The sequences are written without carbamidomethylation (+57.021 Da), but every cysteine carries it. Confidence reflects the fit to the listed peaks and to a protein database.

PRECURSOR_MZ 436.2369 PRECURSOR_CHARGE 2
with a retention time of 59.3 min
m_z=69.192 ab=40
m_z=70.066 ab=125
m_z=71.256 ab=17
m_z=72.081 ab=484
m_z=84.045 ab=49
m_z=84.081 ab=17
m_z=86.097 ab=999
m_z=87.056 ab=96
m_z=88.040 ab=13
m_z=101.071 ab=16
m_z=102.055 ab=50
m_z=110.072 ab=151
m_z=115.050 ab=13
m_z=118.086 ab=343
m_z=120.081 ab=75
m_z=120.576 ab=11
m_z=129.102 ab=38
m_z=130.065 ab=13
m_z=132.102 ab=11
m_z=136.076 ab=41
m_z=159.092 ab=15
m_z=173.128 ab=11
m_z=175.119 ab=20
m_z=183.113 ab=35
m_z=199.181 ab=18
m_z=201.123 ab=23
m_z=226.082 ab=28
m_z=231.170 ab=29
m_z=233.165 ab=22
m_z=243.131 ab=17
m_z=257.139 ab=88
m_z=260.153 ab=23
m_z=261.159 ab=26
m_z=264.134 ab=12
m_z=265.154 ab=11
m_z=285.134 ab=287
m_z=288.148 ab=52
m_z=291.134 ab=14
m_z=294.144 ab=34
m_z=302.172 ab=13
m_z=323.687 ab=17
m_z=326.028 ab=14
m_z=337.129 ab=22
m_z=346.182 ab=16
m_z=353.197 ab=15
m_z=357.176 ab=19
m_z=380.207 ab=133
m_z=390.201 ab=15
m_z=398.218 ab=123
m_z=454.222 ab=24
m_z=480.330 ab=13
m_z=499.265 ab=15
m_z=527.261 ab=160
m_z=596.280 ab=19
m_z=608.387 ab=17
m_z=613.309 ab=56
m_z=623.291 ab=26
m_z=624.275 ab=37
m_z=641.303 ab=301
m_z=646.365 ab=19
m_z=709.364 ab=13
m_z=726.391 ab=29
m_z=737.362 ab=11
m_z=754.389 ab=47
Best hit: HFLENLV
Estimated confidence: good, 95%
Modified residues: none
Monoisotopic mass: 870.4600 Da
Mass error: -0.8 ppm
Share of listed intensity explained: 81%
Bonds covered: 5 of 6
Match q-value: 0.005
From protein: Collagen alpha-1(XIV) chain (COL14A1, Q05707)
Neutral mass: 870.459 Da
Peptide ends: one end was not made by the enzyme
Order not shown by the fragments: H1-F2
Peaks accounted for: 118.086 = y1+, 231.170 = y2+, 285.134 = b2+, 398.218 = b3+, 527.261 = b4+, 264.134 = b4++, 641.303 = b5+, 754.389 = b6+, 380.207 = b3-H2O+, 623.291 = b5-H2O+, 624.275 = b5-NH3+, 737.362 = b6-NH3+, 257.139 = a2+, 499.265 = a4+, 613.309 = a5+, 726.391 = a6+, 233.165 = int. FL-CO, 261.159 = int. FL, 357.176 = int. LEN, 390.201 = int. FLE, 72.081 = imm. V, 84.045 = imm. E-H2O, 86.097 = imm. L/I, 87.056 = imm. N, 102.055 = imm. E, 110.072 = imm. H, 120.081 = imm. F

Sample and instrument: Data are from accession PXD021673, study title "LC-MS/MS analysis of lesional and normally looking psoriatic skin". The sample was taken from Homo sapiens. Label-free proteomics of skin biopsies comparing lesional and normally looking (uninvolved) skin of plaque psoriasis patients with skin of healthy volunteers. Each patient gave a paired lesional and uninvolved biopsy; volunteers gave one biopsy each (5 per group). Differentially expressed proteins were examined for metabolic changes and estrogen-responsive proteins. Sample details: material: healthy skin; clinical group: healthy volunteer. Digest: trypsin. Spectra from Q Exactive, fragmentation method HCD.